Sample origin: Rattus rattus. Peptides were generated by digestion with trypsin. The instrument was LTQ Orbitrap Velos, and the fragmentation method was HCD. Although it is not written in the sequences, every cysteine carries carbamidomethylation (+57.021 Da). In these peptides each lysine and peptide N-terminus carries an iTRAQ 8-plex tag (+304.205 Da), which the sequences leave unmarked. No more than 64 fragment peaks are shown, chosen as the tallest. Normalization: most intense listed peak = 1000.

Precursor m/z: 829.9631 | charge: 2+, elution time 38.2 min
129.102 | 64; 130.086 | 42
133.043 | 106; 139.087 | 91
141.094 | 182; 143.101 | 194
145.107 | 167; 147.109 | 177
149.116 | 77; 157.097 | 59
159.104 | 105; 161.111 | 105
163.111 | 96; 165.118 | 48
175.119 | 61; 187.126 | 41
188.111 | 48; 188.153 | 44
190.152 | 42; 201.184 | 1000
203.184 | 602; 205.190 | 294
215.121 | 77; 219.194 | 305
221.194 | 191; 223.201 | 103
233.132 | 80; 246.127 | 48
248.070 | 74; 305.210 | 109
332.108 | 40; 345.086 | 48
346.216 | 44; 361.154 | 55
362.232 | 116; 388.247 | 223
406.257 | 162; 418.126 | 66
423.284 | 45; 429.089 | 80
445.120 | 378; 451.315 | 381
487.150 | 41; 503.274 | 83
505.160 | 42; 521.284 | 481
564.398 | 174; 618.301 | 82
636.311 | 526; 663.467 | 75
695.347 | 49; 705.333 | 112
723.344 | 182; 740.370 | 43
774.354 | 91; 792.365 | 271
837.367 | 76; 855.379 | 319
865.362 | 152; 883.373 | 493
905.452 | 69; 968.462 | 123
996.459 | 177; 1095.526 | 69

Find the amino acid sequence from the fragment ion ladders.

Taking the precursor at m/z 829.9631 with its charge of 2+, we get a neutral mass of 1657.912 Da.

y series from the C-terminal end, starting value H2O + H+ (19.018):
y1 451.315: +432.297 = K(+304.21)
y2 564.398: +113.083 = L/I
y3 663.467: +99.069 = V
Taking the last y ion from MH+ leaves 995.45 = residues left unassigned

b ions in order from the N-terminus, measured from a proton (1.007):
b1 406.257: +405.250 = T with the terminal +304.21
b2 521.284: +115.027 = D
b3 636.311: +115.027 = D
b4 723.344: +87.033 = S
b5 883.373: +160.029 = C(+57.02)
b6 996.459: +113.086 = L/I
b7 1095.526: +99.067 = V
From the final b ion to the whole peptide (MH+ minus water): 545.38 = possibly K(+304.21) + L/I (order not shown)

Result: TDDSCIVLK, 1657.917 Da (calculated). Note that the steps do not separate L from I.

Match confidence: 99%
Assignments: [(636.311, "b3"), (883.373, "b5"), (521.284, "b2"), (451.315, "y1"), (855.379, "a5"), (723.344, "b4"), (996.459, "b6"), (564.398, "y2"), (406.257, "b1"), (865.362, "b5-H2O"), (968.462, "a6"), (705.333, "b4-H2O"), (305.210, "tag ion"), (133.043, "immonium C(cam)"), (503.274, "b2-H2O"), (618.301, "b3-H2O"), (663.467, "y3"), (1095.526, "b7"), (361.154, "internal SCI"), (695.347, "a4")]